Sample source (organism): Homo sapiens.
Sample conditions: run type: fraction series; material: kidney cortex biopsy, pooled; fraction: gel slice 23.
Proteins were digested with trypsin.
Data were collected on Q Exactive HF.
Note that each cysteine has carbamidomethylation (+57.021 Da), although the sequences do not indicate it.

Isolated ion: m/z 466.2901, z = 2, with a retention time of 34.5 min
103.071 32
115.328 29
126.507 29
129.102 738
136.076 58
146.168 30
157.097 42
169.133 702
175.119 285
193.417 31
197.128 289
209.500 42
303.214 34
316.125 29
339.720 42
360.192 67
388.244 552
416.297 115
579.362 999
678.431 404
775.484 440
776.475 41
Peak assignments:
a2: 129.102
immonium Y: 136.076
b2: 157.097
int. VP-CO: 169.133
y1: 175.119
int. VP: 197.128
y2: 303.214
y5 2+: 339.720
int. PVY: 360.192
y6 2+: 388.244
y3: 416.297
y4: 579.362
y5: 678.431
y6: 775.484
Rank 1: GVPVYLKR (prob. 99%)
Modifications: none
Elemental formula: C44H74N12O10
Monoisotopic mass: 930.5651 Da
Explained intensity: 95%
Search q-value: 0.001
Protein's organism: Homo sapiens
Cleavage: one end was not made by the enzyme
Order taken from the database: G1-V2